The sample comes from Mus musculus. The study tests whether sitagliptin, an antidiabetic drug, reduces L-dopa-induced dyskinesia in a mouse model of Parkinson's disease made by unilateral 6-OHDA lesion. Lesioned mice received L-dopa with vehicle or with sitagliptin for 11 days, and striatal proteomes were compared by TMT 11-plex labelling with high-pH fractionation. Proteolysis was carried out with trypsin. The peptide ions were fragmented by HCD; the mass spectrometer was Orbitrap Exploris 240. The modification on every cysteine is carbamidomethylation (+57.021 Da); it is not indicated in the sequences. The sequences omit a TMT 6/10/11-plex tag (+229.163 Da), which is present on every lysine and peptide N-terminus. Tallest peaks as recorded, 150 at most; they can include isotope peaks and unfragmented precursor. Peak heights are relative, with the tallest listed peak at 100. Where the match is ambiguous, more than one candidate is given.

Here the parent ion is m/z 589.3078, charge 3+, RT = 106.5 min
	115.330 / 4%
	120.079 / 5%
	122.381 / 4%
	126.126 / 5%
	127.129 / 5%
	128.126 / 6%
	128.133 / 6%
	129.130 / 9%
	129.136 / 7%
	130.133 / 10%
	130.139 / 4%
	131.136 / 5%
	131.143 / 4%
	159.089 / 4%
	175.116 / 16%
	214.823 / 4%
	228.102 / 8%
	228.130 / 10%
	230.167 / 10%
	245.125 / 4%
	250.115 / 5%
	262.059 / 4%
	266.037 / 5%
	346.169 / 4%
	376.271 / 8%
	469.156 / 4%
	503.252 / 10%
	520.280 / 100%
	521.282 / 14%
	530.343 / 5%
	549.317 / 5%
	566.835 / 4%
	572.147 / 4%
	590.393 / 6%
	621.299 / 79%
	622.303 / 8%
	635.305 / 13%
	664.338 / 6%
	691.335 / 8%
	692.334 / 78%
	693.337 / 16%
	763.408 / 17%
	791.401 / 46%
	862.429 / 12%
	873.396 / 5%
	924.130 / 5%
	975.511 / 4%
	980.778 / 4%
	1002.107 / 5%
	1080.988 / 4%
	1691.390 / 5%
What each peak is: 175.116 is y1 +R, 520.280 is y4 +PFT, 635.305 is y5 +D, 862.429 is y7 +NL, 975.511 is y8 +I, 621.299 is b3 +FED, 692.334 is b4 +A, 791.401 is b5 +V, 503.252 is y4-NH3, 664.338 is a4, 763.408 is a5, 228.130 is int IN, 245.125 is int PF, 346.169 is int PFT, 120.079 is imm(F), 230.167 is whole tag, 126.126 is reporter ion, 127.129 is reporter ion, 128.126 is reporter ion, 128.133 is reporter ion, 129.130 is reporter ion, 129.136 is reporter ion, 130.133 is reporter ion, 130.139 is reporter ion, 131.136 is reporter ion, 131.143 is reporter ion, 521.282 is y4 13C, 622.303 is b3 13C, 693.337 is b4 13C
Call: FEDAVINLDPFTR
Probability: 99%
Modifications: only the fixed ones | Molecular formula: C78[13C]4H125N18[15N]O24 | Error: -13.2 ppm | Matched intensity: 82% | From protein: Vacuolar protein sorting 13D (Vps13d, B1ART2) | Position in protein: 4025-4037 | Organism: Mus musculus | Precursor neutral mass: 1764.902 Da | Residues the ladder does not order: F1-D3, N7-L8, P10-T12